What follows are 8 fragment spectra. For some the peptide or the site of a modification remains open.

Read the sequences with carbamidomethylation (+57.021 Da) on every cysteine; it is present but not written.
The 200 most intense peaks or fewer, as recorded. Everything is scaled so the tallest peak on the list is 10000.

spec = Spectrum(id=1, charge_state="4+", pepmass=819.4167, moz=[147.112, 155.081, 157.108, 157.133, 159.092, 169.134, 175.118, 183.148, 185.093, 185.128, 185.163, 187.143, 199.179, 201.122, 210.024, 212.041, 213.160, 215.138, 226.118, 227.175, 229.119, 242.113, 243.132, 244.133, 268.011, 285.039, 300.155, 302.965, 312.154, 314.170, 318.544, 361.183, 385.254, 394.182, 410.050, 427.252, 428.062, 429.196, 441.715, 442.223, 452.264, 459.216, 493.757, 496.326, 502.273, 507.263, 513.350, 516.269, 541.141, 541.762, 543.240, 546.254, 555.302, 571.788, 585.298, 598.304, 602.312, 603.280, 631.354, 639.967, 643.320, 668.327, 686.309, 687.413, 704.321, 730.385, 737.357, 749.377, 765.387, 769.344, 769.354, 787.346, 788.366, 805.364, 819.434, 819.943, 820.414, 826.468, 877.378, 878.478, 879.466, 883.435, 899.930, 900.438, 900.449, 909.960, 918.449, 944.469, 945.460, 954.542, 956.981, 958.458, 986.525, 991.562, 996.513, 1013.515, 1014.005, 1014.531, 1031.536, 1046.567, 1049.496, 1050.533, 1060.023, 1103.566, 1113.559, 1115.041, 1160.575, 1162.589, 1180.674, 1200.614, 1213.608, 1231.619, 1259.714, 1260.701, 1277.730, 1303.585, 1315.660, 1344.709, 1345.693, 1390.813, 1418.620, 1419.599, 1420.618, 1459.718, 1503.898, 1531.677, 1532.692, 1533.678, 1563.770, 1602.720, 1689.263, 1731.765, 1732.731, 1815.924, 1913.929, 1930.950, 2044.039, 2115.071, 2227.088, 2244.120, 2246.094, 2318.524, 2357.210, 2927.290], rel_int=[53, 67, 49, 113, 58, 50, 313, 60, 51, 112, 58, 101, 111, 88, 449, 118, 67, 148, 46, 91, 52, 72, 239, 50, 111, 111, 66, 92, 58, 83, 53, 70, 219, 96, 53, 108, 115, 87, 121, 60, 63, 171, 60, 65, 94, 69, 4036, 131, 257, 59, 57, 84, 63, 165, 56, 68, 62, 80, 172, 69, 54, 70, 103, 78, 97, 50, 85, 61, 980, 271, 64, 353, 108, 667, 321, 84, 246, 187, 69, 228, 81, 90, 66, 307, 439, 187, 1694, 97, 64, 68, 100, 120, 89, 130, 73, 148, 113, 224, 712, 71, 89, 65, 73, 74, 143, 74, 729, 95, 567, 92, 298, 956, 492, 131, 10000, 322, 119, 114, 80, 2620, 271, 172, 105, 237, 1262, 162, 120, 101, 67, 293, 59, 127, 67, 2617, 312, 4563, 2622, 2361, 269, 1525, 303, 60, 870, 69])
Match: TM(ox)LDEEDVKVAVDVLKELEALMPSAAGQEK (0.60)
Ions assigned: 147.112 = y1 | 185.093 = b2-CH4SO | 314.170 = int VDV | 507.263 = y10-H2O 2+ | 516.269 = y10 2+ | 585.298 = y6-H2O | 737.357 = y14 2+ | 900.438 = y9-H2O | 918.449 = y9 | 956.981 = b17-H2O 2+ | 1013.515 = y10-H2O | 1014.531 = y19 2+ | 1031.536 = y10 | 1113.559 = b20-H2O 2+ | 1213.608 = y12-H2O | 1231.619 = y12 | 1344.709 = y13 | 1913.929 = b17-NH3 | 1930.950 = b17 | 2044.039 = b18 | 2227.088 = b20-NH3 | 2244.120 = b20 | 2357.210 = b21

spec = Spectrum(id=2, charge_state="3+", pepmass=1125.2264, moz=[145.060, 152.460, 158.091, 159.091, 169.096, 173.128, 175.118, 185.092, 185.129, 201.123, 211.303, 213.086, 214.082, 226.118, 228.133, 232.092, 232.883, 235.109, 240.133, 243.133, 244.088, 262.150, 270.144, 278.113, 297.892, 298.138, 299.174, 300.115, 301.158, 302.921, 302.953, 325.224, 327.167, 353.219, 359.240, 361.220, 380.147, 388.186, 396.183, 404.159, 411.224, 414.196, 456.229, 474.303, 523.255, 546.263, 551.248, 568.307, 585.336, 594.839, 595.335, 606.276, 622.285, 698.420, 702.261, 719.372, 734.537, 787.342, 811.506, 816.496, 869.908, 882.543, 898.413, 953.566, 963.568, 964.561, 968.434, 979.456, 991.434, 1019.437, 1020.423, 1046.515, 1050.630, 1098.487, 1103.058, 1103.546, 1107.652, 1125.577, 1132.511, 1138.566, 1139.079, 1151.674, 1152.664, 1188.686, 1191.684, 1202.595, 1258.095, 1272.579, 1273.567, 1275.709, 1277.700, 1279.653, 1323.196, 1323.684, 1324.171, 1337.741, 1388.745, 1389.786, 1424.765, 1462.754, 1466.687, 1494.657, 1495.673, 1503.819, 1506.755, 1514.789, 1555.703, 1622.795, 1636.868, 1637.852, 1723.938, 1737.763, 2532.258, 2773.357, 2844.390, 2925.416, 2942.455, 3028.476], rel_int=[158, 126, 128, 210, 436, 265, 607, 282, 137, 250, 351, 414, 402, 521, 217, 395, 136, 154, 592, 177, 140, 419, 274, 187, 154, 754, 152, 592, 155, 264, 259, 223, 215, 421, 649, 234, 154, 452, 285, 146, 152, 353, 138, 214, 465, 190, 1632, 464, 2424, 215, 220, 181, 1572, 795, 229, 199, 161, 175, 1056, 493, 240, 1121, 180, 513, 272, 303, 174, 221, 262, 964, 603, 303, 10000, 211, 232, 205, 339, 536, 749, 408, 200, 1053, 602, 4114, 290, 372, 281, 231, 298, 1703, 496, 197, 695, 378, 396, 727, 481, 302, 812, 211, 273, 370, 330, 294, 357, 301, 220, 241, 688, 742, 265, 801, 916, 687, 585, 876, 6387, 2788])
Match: (pyro)-QLYYAMEHLGTGFKDPDSWTPAALIPEALR (0.99)
Ions assigned: 158.091 = y1-NH3 | 159.091 = Imm-W | 169.096 = int PA | 175.118 = y1 | 185.092 = int DP-CO | 185.129 = int AL | 213.086 = int DP | 235.109 = int YA | 240.133 = int PAA | 270.144 = int TPA | 298.138 = int PEA | 353.219 = int PAAL | 359.240 = y3 | 388.186 = b3 | 411.224 = int IPEA | 523.255 = a4 | 551.248 = b4 | 568.307 = y5-NH3 | 585.336 = y5 | 622.285 = b5 | 698.420 = y6 | 811.506 = y7 | 882.543 = y8 | 953.566 = y9 | 991.434 = a8 | 1019.437 = b8 | 1050.630 = y10 | 1132.511 = b9 | 1151.674 = y11 | 1272.579 = b11-H2O | 1273.567 = b11-NH3 | 1337.741 = y12 | 1424.765 = y13 | 1494.657 = b13 | 1495.673 = b13 iso1 | 1636.868 = y15 | 1737.763 = b15

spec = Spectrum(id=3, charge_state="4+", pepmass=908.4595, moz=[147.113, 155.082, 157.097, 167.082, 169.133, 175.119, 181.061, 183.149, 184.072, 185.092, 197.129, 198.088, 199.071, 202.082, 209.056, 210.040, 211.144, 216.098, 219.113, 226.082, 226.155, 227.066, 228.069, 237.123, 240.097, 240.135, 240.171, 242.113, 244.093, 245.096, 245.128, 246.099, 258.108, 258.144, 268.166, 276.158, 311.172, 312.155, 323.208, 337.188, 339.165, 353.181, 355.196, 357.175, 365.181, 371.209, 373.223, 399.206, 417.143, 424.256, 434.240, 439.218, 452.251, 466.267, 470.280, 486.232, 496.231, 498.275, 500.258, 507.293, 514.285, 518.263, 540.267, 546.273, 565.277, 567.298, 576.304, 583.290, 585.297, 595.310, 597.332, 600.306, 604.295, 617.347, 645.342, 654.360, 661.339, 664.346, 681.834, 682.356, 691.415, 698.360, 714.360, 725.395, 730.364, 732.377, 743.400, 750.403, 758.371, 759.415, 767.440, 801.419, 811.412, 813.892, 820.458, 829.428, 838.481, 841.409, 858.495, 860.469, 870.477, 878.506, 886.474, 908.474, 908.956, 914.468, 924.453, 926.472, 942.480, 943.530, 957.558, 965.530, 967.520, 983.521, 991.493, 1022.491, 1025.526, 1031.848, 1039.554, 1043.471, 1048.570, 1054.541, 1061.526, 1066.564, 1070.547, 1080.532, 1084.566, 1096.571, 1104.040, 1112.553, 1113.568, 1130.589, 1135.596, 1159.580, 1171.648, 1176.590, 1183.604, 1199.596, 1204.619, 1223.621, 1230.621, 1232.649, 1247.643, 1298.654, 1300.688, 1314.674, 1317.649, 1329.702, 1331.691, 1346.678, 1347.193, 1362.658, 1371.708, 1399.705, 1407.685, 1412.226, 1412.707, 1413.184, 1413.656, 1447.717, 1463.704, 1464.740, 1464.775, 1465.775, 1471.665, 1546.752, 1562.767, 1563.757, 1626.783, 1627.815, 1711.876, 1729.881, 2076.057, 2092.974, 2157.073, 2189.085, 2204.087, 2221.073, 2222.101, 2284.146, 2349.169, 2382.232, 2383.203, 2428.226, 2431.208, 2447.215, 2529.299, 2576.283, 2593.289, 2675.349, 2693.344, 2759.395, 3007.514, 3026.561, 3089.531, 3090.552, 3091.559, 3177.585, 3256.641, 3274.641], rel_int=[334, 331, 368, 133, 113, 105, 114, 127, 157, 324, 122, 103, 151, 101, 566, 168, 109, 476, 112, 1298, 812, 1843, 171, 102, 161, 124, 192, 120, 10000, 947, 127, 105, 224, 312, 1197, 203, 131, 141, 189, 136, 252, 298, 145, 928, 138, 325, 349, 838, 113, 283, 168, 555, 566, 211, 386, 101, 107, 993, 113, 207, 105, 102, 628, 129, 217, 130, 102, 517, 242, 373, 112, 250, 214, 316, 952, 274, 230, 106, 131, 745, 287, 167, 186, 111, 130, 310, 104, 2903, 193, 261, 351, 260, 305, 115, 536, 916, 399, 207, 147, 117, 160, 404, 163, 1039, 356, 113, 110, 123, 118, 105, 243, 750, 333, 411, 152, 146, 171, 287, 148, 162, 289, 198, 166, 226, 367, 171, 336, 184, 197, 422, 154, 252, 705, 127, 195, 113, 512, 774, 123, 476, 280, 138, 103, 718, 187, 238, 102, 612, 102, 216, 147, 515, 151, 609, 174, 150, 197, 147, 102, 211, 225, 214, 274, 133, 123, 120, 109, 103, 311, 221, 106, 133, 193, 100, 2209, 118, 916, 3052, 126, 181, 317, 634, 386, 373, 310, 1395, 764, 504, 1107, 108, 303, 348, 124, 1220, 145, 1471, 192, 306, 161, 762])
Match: DQIPSPGLMVFPKPPSALEYTYSM(ox)SKPLTYEK (0.99)
Ions assigned: 147.113 = y1 | 155.082 = int PG | 157.097 = int PS-CO | 167.082 = int PS-H2O | 183.149 = int IP-CO | 185.092 = int PS | 211.144 = int IP | 216.098 = a2 | 226.082 = b2-H2O | 226.155 = int PK | 227.066 = b2-NH3 | 228.069 = b2-NH3 iso1 | 242.113 = int SPG | 244.093 = b2 | 245.096 = b2 iso1 | 245.128 = int FP | 246.099 = b2 iso2 | 258.144 = y2-H2O | 268.166 = int PGL | 276.158 = y2 | 323.208 = int PKP | 339.165 = b3-H2O | 353.181 = int PPSA | 355.196 = int SPGL | 357.175 = b3 | 373.223 = int FPK | 399.206 = int PGLM | 439.218 = y3 | 452.251 = int PSPGL | 466.267 = int PPSAL | 498.275 = int PGLMV | 507.293 = int PKPPS | 540.267 = y4 | 583.290 = int PSPGLM | 595.310 = int PPSALE | 600.306 = y10 2+ | 604.295 = int PLTYE | 645.342 = int PGLMVF | 681.834 = y11 2+ | 750.403 = y6 | 813.892 = y13 2+ | 878.506 = y7 | 965.530 = y8 | 1048.570 = y9-CH4SO | 1084.566 = b20 2+ | 1135.596 = y10-CH4SO | 1199.596 = y10 | 1223.621 = y21 2+ | 1298.654 = y11-CH4SO | 1314.674 = y23-CH4SO 2+ | 1346.678 = y23 2+ | 1362.658 = y11 | 1399.705 = y12-CH4SO | 1463.704 = y12 | 1562.767 = y13-CH4SO | 1626.783 = y13 | 2157.073 = y19-CH4SO | 2221.073 = y19 | 2349.169 = y20 | 2382.232 = y21-CH4SO | 2428.226 = y21-H2O | 2529.299 = y22-CH4SO | 2576.283 = y22-NH3 | 2593.289 = y22 | 2675.349 = y23-NH3 | 2759.395 = y24-CH4SO | 3026.561 = y27-CH4SO | 3090.552 = y27 | 3091.559 = y27 iso1 | 3177.585 = y28 | 3256.641 = y29-H2O | 3274.641 = y29

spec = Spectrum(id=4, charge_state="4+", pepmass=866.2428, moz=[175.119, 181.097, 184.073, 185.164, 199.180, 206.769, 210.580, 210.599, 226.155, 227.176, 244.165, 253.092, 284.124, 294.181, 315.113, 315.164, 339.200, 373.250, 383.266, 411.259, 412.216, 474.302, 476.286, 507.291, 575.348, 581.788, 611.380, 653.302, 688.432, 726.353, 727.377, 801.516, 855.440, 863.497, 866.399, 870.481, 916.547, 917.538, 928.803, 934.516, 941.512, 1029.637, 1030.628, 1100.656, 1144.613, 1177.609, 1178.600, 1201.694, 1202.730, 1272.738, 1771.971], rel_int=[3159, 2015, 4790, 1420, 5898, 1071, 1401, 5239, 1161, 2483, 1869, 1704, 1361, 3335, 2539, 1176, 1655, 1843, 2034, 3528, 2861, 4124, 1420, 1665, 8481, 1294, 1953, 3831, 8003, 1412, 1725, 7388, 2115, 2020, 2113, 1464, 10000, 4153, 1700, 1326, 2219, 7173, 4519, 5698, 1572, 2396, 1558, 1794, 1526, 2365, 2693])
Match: LIPTLVSIMQAPADKIPAGLCATAIDILTTVVR (0.90)
Ions assigned: 175.119 = y1 | 199.180 = a2 | 227.176 = b2 | 284.124 = int PAD | 315.164 = int ADK | 339.200 = int IPAG | 373.250 = y3 | 411.259 = int PTLV | 412.216 = int PADK | 474.302 = y4 | 575.348 = y5 | 688.432 = y6 | 801.516 = y7 | 916.547 = y8 | 1029.637 = y9 | 1100.656 = y10 | 1201.694 = y11 | 1272.738 = y12 | 1771.971 = b17-NH3

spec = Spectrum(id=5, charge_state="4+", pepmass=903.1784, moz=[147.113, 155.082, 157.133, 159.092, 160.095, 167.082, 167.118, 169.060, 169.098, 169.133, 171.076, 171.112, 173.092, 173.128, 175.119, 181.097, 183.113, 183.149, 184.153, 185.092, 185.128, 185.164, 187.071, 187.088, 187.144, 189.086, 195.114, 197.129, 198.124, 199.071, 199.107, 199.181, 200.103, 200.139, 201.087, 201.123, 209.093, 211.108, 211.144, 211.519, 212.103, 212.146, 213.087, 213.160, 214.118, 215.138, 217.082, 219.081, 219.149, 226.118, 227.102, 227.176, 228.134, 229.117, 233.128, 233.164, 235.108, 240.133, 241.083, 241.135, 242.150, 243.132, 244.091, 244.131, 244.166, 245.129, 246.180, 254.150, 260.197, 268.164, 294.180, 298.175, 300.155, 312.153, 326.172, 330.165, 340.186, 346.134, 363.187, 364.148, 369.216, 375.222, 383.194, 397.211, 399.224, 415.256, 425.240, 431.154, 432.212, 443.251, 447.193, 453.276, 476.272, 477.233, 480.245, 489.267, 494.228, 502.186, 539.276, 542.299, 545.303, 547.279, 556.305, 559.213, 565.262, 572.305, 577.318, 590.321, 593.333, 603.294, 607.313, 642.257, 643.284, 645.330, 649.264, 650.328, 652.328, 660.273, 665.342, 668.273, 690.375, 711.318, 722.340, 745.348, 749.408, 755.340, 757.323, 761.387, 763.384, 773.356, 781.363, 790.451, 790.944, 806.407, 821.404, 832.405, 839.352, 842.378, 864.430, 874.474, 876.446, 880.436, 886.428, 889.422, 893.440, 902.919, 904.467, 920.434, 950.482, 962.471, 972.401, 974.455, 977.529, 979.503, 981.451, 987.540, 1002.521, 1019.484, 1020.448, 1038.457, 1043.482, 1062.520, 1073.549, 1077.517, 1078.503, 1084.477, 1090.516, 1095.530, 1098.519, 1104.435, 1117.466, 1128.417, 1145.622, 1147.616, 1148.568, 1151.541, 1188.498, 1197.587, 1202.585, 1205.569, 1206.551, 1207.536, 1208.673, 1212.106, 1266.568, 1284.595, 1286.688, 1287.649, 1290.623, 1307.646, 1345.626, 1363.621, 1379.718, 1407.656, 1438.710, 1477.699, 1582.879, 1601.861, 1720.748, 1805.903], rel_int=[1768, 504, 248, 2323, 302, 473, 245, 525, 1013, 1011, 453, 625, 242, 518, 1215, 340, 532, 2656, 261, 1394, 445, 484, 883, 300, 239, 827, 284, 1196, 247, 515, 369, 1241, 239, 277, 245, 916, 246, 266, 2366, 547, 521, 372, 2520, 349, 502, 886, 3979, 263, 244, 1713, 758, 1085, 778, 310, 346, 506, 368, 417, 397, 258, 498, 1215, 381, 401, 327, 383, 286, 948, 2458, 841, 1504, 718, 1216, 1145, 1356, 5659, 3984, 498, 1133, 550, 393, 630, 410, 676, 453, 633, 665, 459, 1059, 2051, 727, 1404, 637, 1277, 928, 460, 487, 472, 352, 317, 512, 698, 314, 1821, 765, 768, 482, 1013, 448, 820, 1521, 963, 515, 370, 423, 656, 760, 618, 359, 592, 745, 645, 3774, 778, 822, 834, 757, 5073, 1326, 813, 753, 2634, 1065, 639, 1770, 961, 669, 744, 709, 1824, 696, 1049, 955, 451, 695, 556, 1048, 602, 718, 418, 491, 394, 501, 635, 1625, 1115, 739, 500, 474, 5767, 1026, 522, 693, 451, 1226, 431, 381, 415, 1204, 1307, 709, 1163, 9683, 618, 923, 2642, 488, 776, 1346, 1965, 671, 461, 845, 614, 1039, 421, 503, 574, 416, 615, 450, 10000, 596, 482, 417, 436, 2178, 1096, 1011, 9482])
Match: SELLFPSDMQTLSSEEPLELPDLGCVDMTDLK (0.90)
Ions assigned: 147.113 = y1 | 189.086 = a2 | 199.071 = b2-H2O | 217.082 = b2 | 260.197 = y2 | 312.153 = b3-H2O | 326.172 = int LPD | 330.165 = b3 | 340.186 = int EPL | 375.222 = y3 | 383.194 = int PDLG | 415.256 = a4 | 425.240 = b4-H2O | 443.251 = b4 | 447.193 = int VDMT | 476.272 = y4 | 559.213 = int PSDMQ | 572.305 = b5-H2O | 590.321 = b5 | 607.313 = y5 | 722.340 = y6 | 821.404 = y7 | 889.422 = b8 | 1020.448 = y9-H2O | 1038.457 = y9 | 1151.541 = y10 | 1266.568 = y11 | 1345.626 = b12-NH3 | 1363.621 = y12

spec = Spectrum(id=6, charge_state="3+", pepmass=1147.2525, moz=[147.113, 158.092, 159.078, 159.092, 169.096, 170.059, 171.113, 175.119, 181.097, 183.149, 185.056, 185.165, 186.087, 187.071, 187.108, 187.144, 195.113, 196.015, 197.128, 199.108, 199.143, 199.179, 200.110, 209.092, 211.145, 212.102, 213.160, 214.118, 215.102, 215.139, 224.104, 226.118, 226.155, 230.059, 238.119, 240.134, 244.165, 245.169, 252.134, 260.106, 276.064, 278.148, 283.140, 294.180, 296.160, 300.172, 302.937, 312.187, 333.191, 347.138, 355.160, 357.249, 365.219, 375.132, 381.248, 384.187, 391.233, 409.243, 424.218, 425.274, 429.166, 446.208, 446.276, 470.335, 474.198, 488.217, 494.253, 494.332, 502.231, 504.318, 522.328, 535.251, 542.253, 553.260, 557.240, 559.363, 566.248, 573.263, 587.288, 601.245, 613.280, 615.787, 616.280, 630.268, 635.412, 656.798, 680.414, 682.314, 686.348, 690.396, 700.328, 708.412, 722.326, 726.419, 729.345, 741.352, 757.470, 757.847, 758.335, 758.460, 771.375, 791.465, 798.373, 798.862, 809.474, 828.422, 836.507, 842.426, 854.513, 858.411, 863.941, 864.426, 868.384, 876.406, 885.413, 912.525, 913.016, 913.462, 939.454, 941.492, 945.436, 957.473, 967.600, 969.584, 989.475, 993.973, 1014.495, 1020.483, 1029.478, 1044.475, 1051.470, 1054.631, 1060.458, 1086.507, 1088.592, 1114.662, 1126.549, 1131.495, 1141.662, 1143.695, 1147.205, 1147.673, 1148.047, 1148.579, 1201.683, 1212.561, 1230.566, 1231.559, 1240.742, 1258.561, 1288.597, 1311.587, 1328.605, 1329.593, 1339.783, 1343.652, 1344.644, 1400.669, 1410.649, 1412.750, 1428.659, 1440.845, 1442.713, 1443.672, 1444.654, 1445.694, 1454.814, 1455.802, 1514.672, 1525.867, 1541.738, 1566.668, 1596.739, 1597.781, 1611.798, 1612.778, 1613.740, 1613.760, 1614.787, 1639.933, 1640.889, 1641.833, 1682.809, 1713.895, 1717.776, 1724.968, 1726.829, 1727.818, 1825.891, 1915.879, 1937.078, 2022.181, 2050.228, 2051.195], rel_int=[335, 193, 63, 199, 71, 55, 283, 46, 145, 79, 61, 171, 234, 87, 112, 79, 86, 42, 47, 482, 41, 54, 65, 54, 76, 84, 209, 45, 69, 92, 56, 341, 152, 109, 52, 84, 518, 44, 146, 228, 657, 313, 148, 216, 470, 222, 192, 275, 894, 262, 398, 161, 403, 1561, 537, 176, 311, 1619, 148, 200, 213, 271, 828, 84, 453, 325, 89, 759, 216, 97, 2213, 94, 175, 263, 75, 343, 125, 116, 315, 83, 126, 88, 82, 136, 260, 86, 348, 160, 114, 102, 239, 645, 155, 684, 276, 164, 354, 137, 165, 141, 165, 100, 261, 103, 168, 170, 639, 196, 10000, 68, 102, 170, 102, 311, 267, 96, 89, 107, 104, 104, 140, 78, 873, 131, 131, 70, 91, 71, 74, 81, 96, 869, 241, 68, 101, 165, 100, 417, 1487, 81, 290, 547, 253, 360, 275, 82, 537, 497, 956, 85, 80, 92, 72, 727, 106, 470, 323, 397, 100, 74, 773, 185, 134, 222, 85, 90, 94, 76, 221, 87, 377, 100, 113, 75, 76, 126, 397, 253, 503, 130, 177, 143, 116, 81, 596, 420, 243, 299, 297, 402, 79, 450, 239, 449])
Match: NAPTPQEFKEGEDAVIVCDVVSSLPPTIIWK (0.99)
Ions assigned: 147.113 = y1 | 158.092 = a2 | 159.078 = int EG-CO | 159.092 = Imm-W | 169.096 = int AP | 171.113 = int AV | 181.097 = int PT-H2O | 183.149 = int LP-CO | 185.165 = int VI-CO | 186.087 = b2 | 187.071 = int EG | 187.108 = int VS | 187.144 = int TI-CO | 195.113 = int PP | 197.128 = int TI-H2O | 199.108 = int PT | 199.143 = int VV | 200.110 = int PT iso1 | 211.145 = int LP | 213.160 = int VI | 215.102 = int DV | 215.139 = int TI | 226.118 = int PQ | 260.106 = int VC | 276.064 = int CD | 278.148 = int PTP-H2O | 283.140 = b3 | 296.160 = int PTP | 300.172 = int IW | 333.191 = y2 | 355.160 = int PQE | 375.132 = int VCD | 384.187 = b4 | 409.243 = int LPPT | 424.218 = int PTPQ | 425.274 = int PTII | 446.276 = y3 | 474.198 = int VCDV | 488.217 = int IVCD | 502.231 = int PQEF | 522.328 = int PPTII | 553.260 = int PTPQE | 559.363 = y4 | 700.328 = int PTPQEF | 708.412 = int PPTIIW | 722.326 = b13 2+ | 757.470 = y6 | 757.847 = b14 2+ | 798.373 = b15-H2O 2+ | 798.862 = b15-NH3 2+ | 836.507 = y7-H2O | 854.513 = y7 | 868.384 = b8-NH3 | 885.413 = b8 | 913.462 = b17 2+ | 967.600 = y8 | 1054.631 = y9 | 1141.662 = y10 | 1240.742 = y11 | 1311.587 = b12-NH3 | 1328.605 = b12 | 1339.783 = y12 | 1454.814 = y13 | 1514.672 = b14 | 1596.739 = b15-NH3 | 1613.740 = b15 | 1726.829 = b16 | 1825.891 = b17

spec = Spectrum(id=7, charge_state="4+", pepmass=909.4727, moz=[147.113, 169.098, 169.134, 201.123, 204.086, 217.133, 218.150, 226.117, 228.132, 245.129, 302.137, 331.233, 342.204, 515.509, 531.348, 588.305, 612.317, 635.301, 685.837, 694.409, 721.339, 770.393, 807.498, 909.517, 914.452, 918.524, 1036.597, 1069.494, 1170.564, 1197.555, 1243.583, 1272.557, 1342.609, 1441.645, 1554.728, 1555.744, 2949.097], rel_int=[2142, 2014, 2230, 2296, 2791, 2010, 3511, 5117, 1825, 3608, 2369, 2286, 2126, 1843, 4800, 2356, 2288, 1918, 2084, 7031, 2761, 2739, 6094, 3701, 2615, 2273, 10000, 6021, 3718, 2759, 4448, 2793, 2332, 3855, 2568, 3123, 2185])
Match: VSDDTVMHLATAEALVEADKFQNLTQLYSLLAK (0.90)
Ions assigned: 147.113 = y1 | 169.098 = b2-H2O | 201.123 = y2-NH3 | 218.150 = y2 | 228.132 = int NL | 302.137 = b3 | 331.233 = y3 | 342.204 = int LVE | 531.348 = y5 | 694.409 = y6 | 721.339 = b14 2+ | 807.498 = y7 | 918.524 = y8-NH3 | 1036.597 = y9 | 1069.494 = b10 | 1170.564 = b11 | 1243.583 = b23 2+ | 1441.645 = b14 | 1554.728 = b15 | 1555.744 = b15 iso1

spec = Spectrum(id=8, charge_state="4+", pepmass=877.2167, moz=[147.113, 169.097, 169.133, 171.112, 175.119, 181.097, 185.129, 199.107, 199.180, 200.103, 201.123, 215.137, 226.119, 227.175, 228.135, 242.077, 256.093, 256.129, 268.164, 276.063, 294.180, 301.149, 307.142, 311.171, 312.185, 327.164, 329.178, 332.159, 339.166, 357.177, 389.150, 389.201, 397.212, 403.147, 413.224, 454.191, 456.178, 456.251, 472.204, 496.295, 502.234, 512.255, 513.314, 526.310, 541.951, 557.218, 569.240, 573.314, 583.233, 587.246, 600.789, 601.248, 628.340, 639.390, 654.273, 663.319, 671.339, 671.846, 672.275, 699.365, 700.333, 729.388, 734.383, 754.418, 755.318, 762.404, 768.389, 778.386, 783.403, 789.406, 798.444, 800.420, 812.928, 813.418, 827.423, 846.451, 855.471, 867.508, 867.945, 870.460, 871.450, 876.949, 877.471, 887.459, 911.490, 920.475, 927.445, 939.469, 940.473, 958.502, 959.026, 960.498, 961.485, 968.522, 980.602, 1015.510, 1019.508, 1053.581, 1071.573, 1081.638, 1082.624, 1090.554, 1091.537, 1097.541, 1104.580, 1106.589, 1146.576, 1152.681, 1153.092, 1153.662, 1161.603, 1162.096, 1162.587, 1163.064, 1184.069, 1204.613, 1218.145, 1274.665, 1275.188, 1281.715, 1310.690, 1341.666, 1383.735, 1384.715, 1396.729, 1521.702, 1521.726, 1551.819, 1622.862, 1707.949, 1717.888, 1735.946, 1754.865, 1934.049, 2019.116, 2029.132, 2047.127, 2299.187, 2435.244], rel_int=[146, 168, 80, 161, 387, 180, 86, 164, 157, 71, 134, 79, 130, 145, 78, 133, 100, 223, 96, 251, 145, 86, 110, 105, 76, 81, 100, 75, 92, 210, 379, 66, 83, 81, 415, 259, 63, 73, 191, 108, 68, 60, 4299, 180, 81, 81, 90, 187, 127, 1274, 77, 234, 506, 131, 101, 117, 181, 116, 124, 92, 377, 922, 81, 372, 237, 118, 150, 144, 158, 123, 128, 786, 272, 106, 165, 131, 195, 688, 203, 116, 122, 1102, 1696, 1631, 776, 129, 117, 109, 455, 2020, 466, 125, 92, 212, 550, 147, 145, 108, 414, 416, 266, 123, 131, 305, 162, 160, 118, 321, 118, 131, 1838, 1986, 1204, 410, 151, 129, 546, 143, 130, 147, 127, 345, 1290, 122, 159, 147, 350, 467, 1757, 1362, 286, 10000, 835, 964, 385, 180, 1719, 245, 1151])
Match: RATEQLQTALRDPAALPTLCDLLASATDPQIR (0.99)
Ions assigned: 169.097 = int PA | 171.112 = int PT-CO | 175.119 = y1 | 181.097 = int PT-H2O | 185.129 = int AL | 199.107 = int PT | 199.180 = int LL-CO | 215.137 = int TL | 226.119 = int PQ | 227.175 = int LL | 276.063 = int CD | 301.149 = int QTA | 389.150 = int LCD | 496.295 = y4-NH3 | 502.234 = int LCDL | 513.314 = y4 | 587.246 = int PTLCD | 628.340 = y5 | 700.333 = int PTLCDL | 729.388 = y6 | 778.386 = y14-NH3 2+ | 783.403 = y7-NH3 | 800.420 = y7 | 887.459 = y8 | 940.473 = y9-H2O | 958.502 = y9 | 959.026 = b18-NH3 2+ | 1053.581 = y10-H2O | 1071.573 = y10 | 1153.092 = b21-NH3 2+ | 1161.603 = b21 2+ | 1162.096 = b21 2+ iso1 | 1218.145 = b22 2+ | 1274.665 = b23 2+ | 1383.735 = b12 | 1551.819 = b14 | 1622.862 = b15 | 1707.949 = a16 | 1735.946 = b16 | 1934.049 = b18 | 2029.132 = b19-H2O | 2047.127 = b19 | 2435.244 = b22

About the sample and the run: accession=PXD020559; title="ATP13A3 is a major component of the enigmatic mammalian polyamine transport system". The sample was obtained from Cricetulus griseus. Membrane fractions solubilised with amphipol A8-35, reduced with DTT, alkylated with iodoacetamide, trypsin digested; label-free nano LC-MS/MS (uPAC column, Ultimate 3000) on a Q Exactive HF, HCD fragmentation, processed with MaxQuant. The sample was digested using trypsin. For these measurements the instrument was Q Exactive HF. Peaks come from MaxQuant's processed lists, in which most multiply charged fragments are given as 1+.